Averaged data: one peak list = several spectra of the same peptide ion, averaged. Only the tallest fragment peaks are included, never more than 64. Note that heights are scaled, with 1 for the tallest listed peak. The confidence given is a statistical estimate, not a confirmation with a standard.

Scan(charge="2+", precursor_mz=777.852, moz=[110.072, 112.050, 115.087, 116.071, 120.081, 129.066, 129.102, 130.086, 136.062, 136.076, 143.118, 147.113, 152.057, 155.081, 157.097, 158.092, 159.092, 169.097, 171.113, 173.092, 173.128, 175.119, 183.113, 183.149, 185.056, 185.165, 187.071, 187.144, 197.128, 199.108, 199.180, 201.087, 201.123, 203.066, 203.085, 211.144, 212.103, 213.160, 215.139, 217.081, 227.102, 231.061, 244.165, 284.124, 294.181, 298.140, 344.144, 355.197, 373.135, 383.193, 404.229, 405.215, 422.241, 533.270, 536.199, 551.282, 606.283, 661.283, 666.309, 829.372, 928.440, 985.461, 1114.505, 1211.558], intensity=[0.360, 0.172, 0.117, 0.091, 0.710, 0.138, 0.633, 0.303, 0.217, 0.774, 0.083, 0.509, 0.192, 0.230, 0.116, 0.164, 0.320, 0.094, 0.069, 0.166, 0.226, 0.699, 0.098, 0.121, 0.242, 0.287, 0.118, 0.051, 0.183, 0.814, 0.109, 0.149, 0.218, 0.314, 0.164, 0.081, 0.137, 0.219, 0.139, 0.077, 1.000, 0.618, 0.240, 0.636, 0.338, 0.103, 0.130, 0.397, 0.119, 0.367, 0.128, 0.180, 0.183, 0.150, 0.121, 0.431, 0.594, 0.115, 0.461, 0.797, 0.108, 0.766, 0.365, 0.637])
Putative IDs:
1) DDLPEGVYN(+0.98)EQFK: 99%
Mods: deamidation on N9
Molecular formula: C69H99N15O26
Calculated monoisotopic mass: 1553.6886 Da
Share of listed intensity explained: 67%
Bonds covered: 11 of 12
Organism: Escherichia coli
Order not fixed by the main ion series: none
Peak assignments:
int(PE)	227.102
int(PE-28)	199.108
y6	829.372
imm Y	136.076
y8	985.461
imm F	120.081
y10	1211.558
int(PEG)	284.124
y1-18	129.102
b2	231.061
y10^2	606.283
y1	147.113
y5	666.309
y4	551.282
int(PEGV)	383.193
y9	1114.505
y2	294.181
a2	203.066
y1-17	130.086
y3	422.241
y3-17	405.215
y4-18	533.270
b3	344.144
y3-18	404.229
int(LP-28)	183.149
int(YN(+0.98)EQ)	536.199
int(N(+0.98)EQ)	373.135
int(EG)	187.071
int(GV)	157.097
int(PEGVYN(+0.98))	661.283
y7	928.440
int(LP)	211.144

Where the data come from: The sample material stems from Escherichia coli. Method used for fragmentation: HCD.